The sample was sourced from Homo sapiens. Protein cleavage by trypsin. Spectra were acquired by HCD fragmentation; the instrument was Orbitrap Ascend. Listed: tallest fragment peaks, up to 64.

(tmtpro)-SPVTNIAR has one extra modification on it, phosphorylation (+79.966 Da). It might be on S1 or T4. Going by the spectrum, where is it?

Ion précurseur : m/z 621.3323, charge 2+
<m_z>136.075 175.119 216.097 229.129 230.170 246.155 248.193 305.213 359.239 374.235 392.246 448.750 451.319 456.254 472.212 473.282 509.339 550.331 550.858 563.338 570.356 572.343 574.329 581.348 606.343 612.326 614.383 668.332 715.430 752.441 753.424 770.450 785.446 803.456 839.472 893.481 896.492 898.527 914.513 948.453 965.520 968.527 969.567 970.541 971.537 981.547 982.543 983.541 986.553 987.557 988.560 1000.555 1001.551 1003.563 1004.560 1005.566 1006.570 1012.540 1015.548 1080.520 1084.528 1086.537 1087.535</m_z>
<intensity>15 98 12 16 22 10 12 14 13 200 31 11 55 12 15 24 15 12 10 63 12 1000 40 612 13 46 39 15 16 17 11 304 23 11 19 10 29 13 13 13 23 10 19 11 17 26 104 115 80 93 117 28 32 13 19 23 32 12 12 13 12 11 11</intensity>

The observation of b(1) at 472.212, y(5) at 574.329 and y(7) at 770.450 is consistent with S1 and inconsistent with T4. The site is S1: (tmtpro)-S(ph)PVTNIAR.

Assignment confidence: 99%
Fragment assignments:
- 175.119: y(1)
- 216.097: int. TN
- 229.129: y(2)-NH3
- 246.155: y(2)
- 305.213: whole tag
- 359.239: y(3)
- 456.254: y(4)-NH3
- 472.212: b(1)
- 473.282: y(4)
- 570.356: b(3)-H3PO4
- 572.343: precursor-H3PO4 2+
- 574.329: y(5)
- 612.326: precursor-H2O 2+
- 668.332: b(3)
- 752.441: y(7)-H2O
- 753.424: y(7)-NH3
- 770.450: y(7)
- 785.446: b(5)-H3PO4
- 898.527: b(6)-H3PO4
- 969.567: b(7)-H3PO4